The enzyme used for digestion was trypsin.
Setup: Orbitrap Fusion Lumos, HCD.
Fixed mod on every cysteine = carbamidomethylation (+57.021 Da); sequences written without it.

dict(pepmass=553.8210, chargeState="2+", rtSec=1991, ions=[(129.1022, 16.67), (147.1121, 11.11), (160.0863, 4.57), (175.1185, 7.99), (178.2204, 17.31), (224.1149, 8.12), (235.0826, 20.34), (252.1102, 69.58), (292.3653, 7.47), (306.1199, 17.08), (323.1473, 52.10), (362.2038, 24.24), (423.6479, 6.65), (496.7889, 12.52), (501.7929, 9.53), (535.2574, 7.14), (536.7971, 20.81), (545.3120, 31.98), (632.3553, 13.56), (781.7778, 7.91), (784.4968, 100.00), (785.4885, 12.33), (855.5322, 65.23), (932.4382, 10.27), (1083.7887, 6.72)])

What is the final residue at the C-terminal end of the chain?
Lysine, i.e. K.

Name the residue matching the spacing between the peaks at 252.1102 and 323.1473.
Gap: 71.0371 | Match: alanine (A) | Residue mass: 71.0371

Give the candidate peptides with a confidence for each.
#1 NHAPVLISQK - firm, 99%

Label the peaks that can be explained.
129.1022 = y1-H2O, 147.1121 = y1, 224.1149 = a2, 235.0826 = b2-NH3, 252.1102 = b2, 306.1199 = b3-NH3, 323.1473 = b3, 362.2038 = y3, 545.3120 = precursor-NH3++, 632.3553 = b6, 784.4968 = y7, 855.5322 = y8